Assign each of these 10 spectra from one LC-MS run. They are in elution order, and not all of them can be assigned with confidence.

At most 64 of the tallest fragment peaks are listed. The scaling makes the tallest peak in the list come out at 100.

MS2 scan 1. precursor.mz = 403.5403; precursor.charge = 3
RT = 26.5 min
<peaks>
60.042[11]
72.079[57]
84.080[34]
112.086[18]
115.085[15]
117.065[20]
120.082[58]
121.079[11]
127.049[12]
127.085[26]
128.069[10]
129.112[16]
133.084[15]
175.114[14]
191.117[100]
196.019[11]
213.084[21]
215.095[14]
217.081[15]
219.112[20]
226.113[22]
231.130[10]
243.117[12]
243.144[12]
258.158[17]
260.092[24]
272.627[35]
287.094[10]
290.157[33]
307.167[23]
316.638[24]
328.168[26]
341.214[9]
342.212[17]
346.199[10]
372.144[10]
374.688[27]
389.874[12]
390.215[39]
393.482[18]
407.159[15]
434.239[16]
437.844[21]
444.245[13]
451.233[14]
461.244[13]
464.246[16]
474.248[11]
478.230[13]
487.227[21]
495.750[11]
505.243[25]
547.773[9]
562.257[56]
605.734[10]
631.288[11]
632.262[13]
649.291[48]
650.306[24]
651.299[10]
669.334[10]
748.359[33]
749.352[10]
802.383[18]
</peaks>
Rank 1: AFAK(+43.01)VSGDTNR (strong)
Precursor error: +3.7 ppm | Bond coverage: 6 of 10 | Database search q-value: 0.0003 | Neutral mass: 1207.599 Da | Order not fixed by the main ion series: A1-F2, A3-K4, T9-R11
Annotated peaks:
mz,ion
72.079,immonium V
112.086,immonium R-NH3
120.082,immonium F
129.112,immonium R
191.117,a2
217.081,DT internal
219.112,b2
231.130,b4 2+
243.144,AK(+43.01) internal
272.627,y5-H2O 2+
316.638,y6-NH3 2+
342.212,AK(+43.01)V internal
374.688,y7 2+
390.215,y3
451.233,y8-H2O 2+
461.244,b4
487.227,y4-H2O
495.750,y9 2+
505.243,y4
562.257,y5
631.288,y6-H2O
632.262,y6-NH3
649.291,y6
748.359,y7
802.383,b8-NH3

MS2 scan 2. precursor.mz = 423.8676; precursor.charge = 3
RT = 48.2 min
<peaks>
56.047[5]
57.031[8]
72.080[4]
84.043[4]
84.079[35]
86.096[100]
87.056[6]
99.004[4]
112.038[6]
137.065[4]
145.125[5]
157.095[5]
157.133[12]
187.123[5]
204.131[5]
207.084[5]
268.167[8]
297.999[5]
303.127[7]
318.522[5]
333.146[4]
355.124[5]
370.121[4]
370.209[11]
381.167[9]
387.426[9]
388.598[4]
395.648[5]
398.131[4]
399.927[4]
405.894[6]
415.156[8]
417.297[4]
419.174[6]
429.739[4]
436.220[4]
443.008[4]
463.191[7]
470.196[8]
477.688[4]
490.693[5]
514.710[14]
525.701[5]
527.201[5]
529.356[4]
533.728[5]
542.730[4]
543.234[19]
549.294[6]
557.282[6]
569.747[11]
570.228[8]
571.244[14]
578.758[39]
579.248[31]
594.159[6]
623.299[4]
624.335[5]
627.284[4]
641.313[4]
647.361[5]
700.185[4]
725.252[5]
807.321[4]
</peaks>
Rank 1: unassigned
Neutral mass: 1268.581 Da

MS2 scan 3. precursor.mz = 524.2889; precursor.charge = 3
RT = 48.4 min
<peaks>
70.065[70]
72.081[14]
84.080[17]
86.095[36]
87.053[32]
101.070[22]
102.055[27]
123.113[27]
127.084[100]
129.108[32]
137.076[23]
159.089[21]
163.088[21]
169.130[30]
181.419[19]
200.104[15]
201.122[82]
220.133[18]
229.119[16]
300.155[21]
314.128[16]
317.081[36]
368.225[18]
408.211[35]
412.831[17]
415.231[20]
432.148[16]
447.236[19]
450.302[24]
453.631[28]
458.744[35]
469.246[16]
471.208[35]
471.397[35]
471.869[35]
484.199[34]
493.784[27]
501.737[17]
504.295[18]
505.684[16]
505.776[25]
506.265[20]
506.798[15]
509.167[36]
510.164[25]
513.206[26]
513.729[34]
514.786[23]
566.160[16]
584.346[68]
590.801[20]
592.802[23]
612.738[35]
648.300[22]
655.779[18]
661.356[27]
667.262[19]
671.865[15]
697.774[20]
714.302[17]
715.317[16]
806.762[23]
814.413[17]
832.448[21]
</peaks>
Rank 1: no reliable match
Neutral mass: 1569.845 Da

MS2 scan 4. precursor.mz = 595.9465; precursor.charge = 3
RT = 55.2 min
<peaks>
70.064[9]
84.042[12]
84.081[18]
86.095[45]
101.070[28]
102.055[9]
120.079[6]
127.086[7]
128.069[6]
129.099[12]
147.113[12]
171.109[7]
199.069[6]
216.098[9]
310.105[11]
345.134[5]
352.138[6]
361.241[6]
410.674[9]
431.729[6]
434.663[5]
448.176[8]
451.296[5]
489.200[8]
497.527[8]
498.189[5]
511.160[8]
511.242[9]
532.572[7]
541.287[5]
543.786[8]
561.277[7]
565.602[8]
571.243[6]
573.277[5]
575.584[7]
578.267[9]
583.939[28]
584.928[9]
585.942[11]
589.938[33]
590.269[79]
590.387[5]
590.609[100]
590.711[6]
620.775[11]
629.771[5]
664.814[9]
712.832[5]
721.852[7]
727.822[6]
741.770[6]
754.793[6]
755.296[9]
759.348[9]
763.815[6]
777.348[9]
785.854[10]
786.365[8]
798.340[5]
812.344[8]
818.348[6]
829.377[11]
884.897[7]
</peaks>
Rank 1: unassigned
Neutral mass: 1784.818 Da

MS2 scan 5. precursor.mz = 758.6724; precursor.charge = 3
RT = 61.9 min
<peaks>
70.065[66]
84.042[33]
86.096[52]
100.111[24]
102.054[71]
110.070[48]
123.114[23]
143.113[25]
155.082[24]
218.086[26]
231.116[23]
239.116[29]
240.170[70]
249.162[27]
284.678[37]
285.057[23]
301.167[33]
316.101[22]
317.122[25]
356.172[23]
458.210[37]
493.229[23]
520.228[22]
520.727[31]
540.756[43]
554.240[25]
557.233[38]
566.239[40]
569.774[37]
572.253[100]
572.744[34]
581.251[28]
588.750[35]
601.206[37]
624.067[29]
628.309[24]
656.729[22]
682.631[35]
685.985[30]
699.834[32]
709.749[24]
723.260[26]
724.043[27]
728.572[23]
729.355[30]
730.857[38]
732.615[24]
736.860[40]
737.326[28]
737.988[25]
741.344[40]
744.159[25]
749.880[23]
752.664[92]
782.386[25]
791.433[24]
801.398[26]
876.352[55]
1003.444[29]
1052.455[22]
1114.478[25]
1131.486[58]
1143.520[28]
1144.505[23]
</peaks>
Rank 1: HTIEFTADSEPGIYLM(+15.99)HC(+57.02)H (moderate)
Neutral mass: 2272.995 Da
Annotated peaks:
mz,ion
70.065,immonium P
86.096,immonium L/I
102.054,immonium E
110.070,immonium H
239.116,b2
356.172,b6-H2O 2+
458.210,b8 2+
572.253,y9 2+
628.309,b5
699.834,b13 2+
729.355,b6
752.664,precursor-H2O 3+
782.386,b7-H2O
876.352,y6
1131.486,b10
1143.520,y9

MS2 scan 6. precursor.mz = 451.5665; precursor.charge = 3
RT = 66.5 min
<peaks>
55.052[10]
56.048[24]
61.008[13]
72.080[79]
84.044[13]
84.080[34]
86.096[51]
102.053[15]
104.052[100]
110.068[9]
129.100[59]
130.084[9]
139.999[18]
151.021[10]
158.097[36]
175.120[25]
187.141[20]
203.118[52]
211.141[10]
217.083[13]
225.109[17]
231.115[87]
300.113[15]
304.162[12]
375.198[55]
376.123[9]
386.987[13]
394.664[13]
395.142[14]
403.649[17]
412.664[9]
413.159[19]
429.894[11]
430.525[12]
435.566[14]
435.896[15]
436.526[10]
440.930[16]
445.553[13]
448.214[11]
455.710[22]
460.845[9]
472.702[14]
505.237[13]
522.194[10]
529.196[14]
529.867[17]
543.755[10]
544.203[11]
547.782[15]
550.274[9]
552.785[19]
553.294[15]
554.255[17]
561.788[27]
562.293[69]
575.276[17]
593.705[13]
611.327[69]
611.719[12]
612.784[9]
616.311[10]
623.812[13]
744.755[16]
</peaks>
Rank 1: unidentified
Neutral mass: 1351.678 Da

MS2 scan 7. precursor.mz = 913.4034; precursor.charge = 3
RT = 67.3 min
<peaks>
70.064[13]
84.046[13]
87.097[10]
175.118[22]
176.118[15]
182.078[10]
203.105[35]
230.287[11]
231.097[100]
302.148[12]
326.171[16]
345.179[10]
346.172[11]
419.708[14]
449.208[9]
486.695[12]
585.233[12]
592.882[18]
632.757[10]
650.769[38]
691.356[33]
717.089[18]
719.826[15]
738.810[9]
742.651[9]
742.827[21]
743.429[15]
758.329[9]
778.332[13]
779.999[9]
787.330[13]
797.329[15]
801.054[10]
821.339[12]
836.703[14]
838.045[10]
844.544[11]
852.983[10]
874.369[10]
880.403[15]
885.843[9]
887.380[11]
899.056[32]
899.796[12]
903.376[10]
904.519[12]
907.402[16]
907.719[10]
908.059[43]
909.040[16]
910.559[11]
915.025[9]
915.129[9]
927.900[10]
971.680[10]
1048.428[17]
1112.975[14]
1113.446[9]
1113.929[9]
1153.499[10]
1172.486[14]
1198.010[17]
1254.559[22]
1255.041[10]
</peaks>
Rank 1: TELGIEYQEAQPSASEEFPQYQR + a calcium ion in place of two protons (+37.947 Da) (site open) (weak)
Neutral mass: 2737.188 Da
Annotated peaks:
mz,ion
70.064,immonium P
175.118,y1
203.105,a2
231.097,b2
326.171,b3-H2O
419.708,y6 2+
449.208,y3-NH3
691.356,y5
719.826,y12 2+
836.703,y21 3+
907.402,precursor-H2O 3+
907.719,precursor-NH3 3+
1112.975,y18 2+
1172.486,b10
1198.010,y20 2+
1254.559,y10

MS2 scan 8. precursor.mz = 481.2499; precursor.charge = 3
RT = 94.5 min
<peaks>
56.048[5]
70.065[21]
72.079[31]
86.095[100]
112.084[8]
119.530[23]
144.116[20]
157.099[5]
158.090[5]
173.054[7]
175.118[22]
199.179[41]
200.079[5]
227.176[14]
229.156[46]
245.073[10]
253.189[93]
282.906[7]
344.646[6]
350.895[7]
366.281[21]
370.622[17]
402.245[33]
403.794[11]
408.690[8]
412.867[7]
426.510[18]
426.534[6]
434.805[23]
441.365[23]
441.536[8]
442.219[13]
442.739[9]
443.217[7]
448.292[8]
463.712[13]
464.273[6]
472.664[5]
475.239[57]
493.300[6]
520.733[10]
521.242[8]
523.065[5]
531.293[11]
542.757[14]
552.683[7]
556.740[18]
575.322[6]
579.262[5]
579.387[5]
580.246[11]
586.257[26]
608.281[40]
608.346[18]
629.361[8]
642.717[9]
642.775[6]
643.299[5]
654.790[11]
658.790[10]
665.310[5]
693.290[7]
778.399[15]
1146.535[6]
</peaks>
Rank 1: no reliable match
Neutral mass: 1440.728 Da

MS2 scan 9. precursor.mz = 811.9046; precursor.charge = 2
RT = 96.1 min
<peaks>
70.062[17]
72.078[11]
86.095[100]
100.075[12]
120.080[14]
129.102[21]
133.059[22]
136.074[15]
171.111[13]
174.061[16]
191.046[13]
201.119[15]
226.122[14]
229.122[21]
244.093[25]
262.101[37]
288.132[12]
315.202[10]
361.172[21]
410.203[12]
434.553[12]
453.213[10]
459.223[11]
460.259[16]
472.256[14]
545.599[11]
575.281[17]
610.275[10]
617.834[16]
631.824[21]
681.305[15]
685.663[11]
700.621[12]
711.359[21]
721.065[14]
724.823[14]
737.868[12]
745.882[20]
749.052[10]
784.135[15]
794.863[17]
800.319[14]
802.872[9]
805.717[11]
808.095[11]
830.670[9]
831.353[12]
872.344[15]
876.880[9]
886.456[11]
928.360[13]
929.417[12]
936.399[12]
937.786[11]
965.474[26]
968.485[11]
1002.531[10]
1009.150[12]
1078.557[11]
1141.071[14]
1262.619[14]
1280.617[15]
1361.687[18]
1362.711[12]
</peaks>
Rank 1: unknown
Neutral mass: 1621.795 Da

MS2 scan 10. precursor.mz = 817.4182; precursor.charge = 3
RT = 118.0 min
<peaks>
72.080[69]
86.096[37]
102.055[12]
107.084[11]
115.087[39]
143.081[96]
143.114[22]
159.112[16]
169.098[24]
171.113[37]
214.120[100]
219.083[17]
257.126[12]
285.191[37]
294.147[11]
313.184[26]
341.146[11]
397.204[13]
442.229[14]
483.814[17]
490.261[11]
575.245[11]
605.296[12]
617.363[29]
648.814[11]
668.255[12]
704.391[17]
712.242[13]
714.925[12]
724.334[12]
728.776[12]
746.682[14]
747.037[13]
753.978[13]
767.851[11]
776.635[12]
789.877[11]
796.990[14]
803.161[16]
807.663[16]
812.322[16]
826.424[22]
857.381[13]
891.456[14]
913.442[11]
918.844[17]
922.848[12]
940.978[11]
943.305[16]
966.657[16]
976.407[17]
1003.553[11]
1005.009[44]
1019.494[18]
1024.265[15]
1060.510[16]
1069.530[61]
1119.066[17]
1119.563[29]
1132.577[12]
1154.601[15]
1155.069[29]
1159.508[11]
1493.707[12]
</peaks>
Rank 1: AAAVEEVEVVVAEEDALSTVLER + a sodium ion in place of a proton (+21.982 Da) (site open) (weak)
Neutral mass: 2449.233 Da
Annotated peaks:
mz,ion
72.080,immonium V
86.096,immonium L/I
102.055,immonium E
115.087,a2
143.081,b2
171.113,AV internal
214.120,b3
285.191,a4
313.184,b4
442.229,b5
617.363,y5
704.391,y6
1003.553,y9
1005.009,y18 2+
1019.494,b10
1060.510,y19-H2O 2+
1069.530,y19 2+
1119.066,y20 2+
1119.563,y20 2+ iso1
1132.577,y10
1154.601,y21 2+

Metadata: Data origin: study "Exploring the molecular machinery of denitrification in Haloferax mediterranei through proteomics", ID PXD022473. Organism(s): Haloferax mediterranei ATCC 33500. The peptides come from proteins digested with trypsin. Fragmentation type: CID.